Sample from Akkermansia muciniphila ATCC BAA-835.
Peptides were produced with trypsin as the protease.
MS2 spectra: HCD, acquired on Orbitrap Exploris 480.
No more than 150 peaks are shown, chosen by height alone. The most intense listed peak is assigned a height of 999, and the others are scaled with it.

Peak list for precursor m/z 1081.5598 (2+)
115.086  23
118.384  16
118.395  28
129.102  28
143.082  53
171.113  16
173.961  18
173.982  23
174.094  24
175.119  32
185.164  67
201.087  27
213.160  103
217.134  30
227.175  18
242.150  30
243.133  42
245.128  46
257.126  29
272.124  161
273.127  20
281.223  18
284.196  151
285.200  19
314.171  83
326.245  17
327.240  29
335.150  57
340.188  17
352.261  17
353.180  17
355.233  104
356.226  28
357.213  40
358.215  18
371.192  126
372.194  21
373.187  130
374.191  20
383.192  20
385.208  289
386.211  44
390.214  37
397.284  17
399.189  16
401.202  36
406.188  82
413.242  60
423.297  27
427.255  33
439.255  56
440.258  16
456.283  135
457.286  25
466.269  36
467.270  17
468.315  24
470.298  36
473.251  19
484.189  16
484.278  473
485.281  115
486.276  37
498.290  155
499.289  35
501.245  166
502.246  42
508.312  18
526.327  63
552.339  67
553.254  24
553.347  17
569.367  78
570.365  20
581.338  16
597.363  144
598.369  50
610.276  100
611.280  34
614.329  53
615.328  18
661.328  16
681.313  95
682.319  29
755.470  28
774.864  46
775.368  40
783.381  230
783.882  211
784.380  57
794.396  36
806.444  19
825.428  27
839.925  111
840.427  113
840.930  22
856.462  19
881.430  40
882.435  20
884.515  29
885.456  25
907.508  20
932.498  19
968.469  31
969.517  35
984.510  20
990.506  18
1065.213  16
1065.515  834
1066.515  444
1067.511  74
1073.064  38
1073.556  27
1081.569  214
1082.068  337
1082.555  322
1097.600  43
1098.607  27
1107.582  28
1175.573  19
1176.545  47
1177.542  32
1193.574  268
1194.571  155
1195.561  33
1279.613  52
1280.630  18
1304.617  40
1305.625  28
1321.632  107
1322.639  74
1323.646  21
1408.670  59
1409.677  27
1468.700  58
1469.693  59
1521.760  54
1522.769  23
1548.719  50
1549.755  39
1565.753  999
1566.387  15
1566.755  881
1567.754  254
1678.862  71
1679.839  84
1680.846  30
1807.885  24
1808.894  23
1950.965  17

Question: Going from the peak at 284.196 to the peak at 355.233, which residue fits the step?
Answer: It works out to 71.037, which fits alanine (A) (residue mass 71.037).

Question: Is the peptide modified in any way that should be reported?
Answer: None to report.

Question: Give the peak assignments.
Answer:
175.119  y1
335.150  y3
406.188  y4
553.254  y5
610.276  y6
681.313  y7
794.396  y8
881.430  y9
968.469  y10
1065.515  y11
1193.574  y12
1321.632  y13
1468.700  y14
1565.753  y15
783.381  y15++
839.925  y16++
1807.885  y17
213.160  b2
284.196  b3
355.233  b4
484.278  b5
597.363  b6
1097.600  b10
1175.573  y12-H2O
1176.545  y12-NH3
1304.617  y13-NH3
1548.719  y15-NH3
774.864  y15-NH3++
466.269  b5-H2O
185.164  a2
327.240  a4
456.283  a5
569.367  a6
115.086  internal AA-CO
143.082  internal AA
171.113  internal VA
201.087  internal AE
217.134  internal PF-CO
242.150  internal VAA
243.133  internal EL
245.128  internal PF
257.126  internal QQ
272.124  internal AAE
314.171  internal AEL
340.188  internal ELP
358.215  internal LPF
371.192  internal VAAE
373.187  internal PFQ
385.208  internal AAEL
501.245  internal PFQQ
273.127  internal AAE 13C
285.200  b3 13C
372.194  internal VAAE 13C
374.191  internal PFQ 13C
386.211  internal AAEL 13C
457.286  a5 13C
467.270  b5-H2O 13C
485.281  b5 13C
502.246  internal PFQQ 13C
598.369  b6 13C
611.280  y6 13C
682.319  y7 13C
775.368  y15-NH3++ 13C
783.882  y15++ 13C
784.380  y15++ 13C2
840.427  y16++ 13C
840.930  y16++ 13C2
882.435  y9 13C
1066.515  y11 13C
1067.511  y11 13C2
1098.607  b10 13C
1177.542  y12-NH3 13C
1194.571  y12 13C
1305.625  y13-NH3 13C
1322.639  y13 13C
1323.646  y13 13C2
1469.693  y14 13C
1566.755  y15 13C
1567.754  y15 13C2
1808.894  y17 13C

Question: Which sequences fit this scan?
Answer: IVAAELPFQQPSSLAGFAGCR (secure)
Likely interfering peptide: AIDTLKLEGDEATGAQIVYR/2 at m/z 1082.07, with b4 401.202, b7 755.470, b8 884.515, y10 1107.582, y13 1408.670, y14 1521.760